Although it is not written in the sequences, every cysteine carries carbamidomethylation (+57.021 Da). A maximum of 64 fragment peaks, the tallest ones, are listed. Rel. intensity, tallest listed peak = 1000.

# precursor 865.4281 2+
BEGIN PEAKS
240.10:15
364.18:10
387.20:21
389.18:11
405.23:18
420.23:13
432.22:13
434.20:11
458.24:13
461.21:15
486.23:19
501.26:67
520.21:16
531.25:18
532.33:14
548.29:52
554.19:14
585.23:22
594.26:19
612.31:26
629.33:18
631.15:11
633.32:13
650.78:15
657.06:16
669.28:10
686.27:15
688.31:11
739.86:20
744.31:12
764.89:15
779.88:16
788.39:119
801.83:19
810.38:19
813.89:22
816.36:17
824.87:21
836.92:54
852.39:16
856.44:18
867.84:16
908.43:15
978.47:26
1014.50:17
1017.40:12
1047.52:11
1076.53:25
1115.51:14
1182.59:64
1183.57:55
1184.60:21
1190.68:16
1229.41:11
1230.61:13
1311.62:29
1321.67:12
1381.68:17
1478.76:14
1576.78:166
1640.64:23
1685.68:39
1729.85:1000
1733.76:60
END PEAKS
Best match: GPPPAQPEQQAQPQEK
Conf.: secure, 99%
Modified residues: none
Mass error: -0.8 ppm
Backbone bonds with an ion: 8 of 15
Residues the ladder does not order: P7-A11, P13-K16
Peak assignments: precursor = 1729.85; y14 2+ = 788.39; y4 = 501.26; y10 = 1182.59; y15 2+ = 836.92; b6 = 548.29; y5-NH3 = 612.31; y13 2+ = 739.86; y5 = 629.33; b6-NH3 = 531.25; y12 = 1381.68; y14-NH3 2+ = 779.88; b5 = 420.23

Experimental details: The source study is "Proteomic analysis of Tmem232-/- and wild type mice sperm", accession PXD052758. The sample material stems from Mus musculus. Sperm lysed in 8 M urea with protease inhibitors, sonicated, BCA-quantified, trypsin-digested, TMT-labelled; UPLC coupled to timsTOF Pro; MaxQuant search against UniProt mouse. Conditions of this sample: material: sperm from caudal epididymis; time: 8 weeks old; multiplexed genotypes: Tmem232 knockout and wild type. Enzyme: trypsin. Recorded on timsTOF Pro. Fragment peaks have been charge-reduced to 1+ wherever their charge could be determined.